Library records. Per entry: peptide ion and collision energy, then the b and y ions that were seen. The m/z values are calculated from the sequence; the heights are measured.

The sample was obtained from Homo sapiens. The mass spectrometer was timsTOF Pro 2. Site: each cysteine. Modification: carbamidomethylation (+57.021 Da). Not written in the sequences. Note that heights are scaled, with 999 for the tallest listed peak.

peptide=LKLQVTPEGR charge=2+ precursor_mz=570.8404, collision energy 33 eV
232.140 645 y2
458.236 999 y4
559.283 154 y5
658.352 169 y6
786.410 415 y7
899.495 676 y8

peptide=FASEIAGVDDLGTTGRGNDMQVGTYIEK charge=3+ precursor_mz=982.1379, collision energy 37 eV
306.145 774 b3
389.239 524 y3
435.187 624 b4
548.271 774 b5
552.303 599 y4
619.309 587 b6
676.330 275 b7
710.372 125 y6
775.398 287 b8
809.440 275 y7
885.428 400 y16^2+
890.425 125 b9
913.939 150 y17^2+
970.481 125 y18^2+
1005.452 125 b10
1068.539 137 y9
1085.508 861 y20^2+
1118.536 287 b11
1135.042 275 y21^2+
1163.553 999 y22^2+
1199.071 837 y23^2+
1255.613 699 y24^2+
1354.631 125 y12
1363.651 287 y26^2+
1399.169 312 y27^2+
1399.651 137 b27^2+

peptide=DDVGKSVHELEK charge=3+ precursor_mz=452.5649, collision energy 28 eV
276.155 162 y2
387.151 176 b4
389.239 925 y3
419.706 397 b8^2+
421.224 162 y7^2+
484.228 367 b9^2+
485.272 764 y8^2+
513.783 999 y9^2+
515.246 632 b5
518.282 793 y4
563.317 793 y10^2+
602.278 543 b6
605.291 162 b11^2+
655.341 543 y5
701.346 955 b7
754.409 808 y6
838.405 162 b8
841.441 617 y7
969.536 162 y8
1026.558 735 y9

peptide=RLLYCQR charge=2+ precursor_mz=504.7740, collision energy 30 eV
383.277 605 b3
546.340 999 b4
626.271 409 y4
706.370 379 b5
739.356 318 y5
834.429 333 b6
852.440 818 y6

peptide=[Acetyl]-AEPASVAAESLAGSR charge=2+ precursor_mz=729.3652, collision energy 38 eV
243.098 655 b2
262.151 115 y2
319.172 919 y3
340.150 827 b3
390.210 953 y4
411.187 999 b4
498.219 632 b5
503.294 344 y5
590.326 861 y6
597.288 368 b6
668.325 287 b7
719.368 781 y7
739.362 666 b8
790.405 804 y8
861.442 999 y9
868.405 333 b9
960.511 574 y10
1047.543 930 y11
1118.580 287 y12
1215.633 609 y13

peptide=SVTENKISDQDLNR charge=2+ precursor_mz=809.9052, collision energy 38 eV
288.155 352 b3
289.162 535 y2
402.246 141 y3
517.273 999 y4
531.241 380 b5
760.358 774 y6
772.420 464 b7
847.390 676 y7
859.452 141 b8
960.474 746 y8
974.479 422 b9
1088.569 295 y9
1202.612 859 y10
1217.564 141 b11

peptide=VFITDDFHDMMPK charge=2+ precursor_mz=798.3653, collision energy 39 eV
244.166 301 y2
247.144 417 b2
360.228 252 b3
375.206 456 y3
461.276 369 b4
506.247 291 y4
576.303 301 b5
621.273 524 y5
758.332 543 y6
905.401 242 y7
975.457 97 b8
1020.428 223 y8
1090.484 242 b9
1135.455 679 y9
1221.525 262 b10
1236.502 999 y10
1349.586 495 y11
1352.565 446 b11
1496.655 213 y12

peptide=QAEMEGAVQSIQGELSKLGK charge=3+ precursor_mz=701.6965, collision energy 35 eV
317.218 690 y3
329.146 380 b3
445.313 701 y4
480.280 262 y9^2+
532.345 975 y5
536.822 916 y10^2+
589.229 535 b5
644.367 630 y12^2+
645.429 428 y6
646.250 999 b6
693.901 428 y13^2+
717.287 678 b7
729.420 309 y14^2+
757.930 357 y15^2+
816.356 119 b8
822.452 571 y16^2+
831.493 488 y8
887.972 274 y17^2+
952.493 285 y18^2+
959.552 619 y9
988.012 833 y19^2+
1072.636 250 y10
1159.668 131 y11
1287.727 131 y12

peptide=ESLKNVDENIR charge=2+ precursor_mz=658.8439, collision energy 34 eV
402.246 616 y3
458.261 476 b4
531.289 943 y4
646.315 430 y5
671.372 131 b6
745.384 420 y6
786.399 103 b7
859.427 999 y7
915.442 252 b8
987.522 224 y8
1029.485 233 b9
1100.606 271 y9
1187.638 103 y10

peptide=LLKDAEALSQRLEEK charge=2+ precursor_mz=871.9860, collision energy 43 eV
227.175 828 b2
276.155 276 y2
405.198 302 y3
470.297 999 b4
518.282 289 y4
541.334 342 b5
670.377 276 b6
674.383 644 y5
741.414 131 b7
802.442 131 y6
854.498 381 b8
889.474 552 y7
1002.558 539 y8
1073.595 473 y9
1202.638 644 y10
1225.690 631 b11
1273.675 855 y11
1388.702 289 y12
1467.817 302 b13